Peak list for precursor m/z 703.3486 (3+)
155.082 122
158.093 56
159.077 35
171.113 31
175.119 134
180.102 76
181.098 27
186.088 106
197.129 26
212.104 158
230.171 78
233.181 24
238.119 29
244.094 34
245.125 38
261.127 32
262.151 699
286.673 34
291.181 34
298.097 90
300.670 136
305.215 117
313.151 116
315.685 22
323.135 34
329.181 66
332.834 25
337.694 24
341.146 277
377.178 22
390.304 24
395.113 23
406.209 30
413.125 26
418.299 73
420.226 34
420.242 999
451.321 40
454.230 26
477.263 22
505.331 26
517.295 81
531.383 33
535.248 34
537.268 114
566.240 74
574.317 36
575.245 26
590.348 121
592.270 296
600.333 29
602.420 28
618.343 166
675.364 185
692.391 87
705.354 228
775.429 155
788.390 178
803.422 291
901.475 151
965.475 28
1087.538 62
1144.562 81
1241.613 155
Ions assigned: [(155.082, "int PG"), (158.093, "y1-NH3+"), (159.077, "int TG"), (171.113, "int LG"), (175.119, "y1+"), (186.088, "int GQ"), (212.104, "int PGG"), (244.094, "int GGE"), (245.125, "y2-NH3+"), (261.127, "int LM(ox)"), (262.151, "y2+"), (305.215, "cleaved tag"), (329.181, "int LGGT"), (341.146, "int PGGE"), (377.178, "y3+"), (420.242, "b1+"), (454.230, "int PGGEL"), (517.295, "b2+"), (535.248, "y5+"), (575.245, "y6-NH3+"), (590.348, "a3+"), (592.270, "y6+"), (600.333, "b3-H2O+"), (618.343, "b3+"), (675.364, "b4+"), (705.354, "y7+"), (775.429, "a5+"), (788.390, "y8-CH4SO+"), (803.422, "b5+"), (901.475, "y9-CH4SO+"), (965.475, "y9+"), (1087.538, "y11-CH4SO+"), (1144.562, "y12-CH4SO+"), (1241.613, "y13-CH4SO+")]
Candidates, best first:
- (tmtpro)-DPTGQPGGELM(ox)LGGTDSR, firm
Modified residues: a TMTpro tag on the N-terminus and oxidation on M11
Elemental formula: C80[13C]7H143N23[15N]2O33S
Share of listed intensity explained: 78%
Bonds covered: 12 of 17
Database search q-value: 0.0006
From protein: Cathepsin D (Ctsd, P24268)
Location: 231-248
Taxon: Rattus norvegicus
Order not fixed by the main ion series: P6-E9, L10-M11, G14-T15

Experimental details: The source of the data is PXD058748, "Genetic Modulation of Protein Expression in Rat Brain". Sample source (organism): Rattus norvegicus. Sample details: material: whole brain. enzyme=trypsin. Precursors were fragmented using HCD; instrument: Orbitrap Fusion.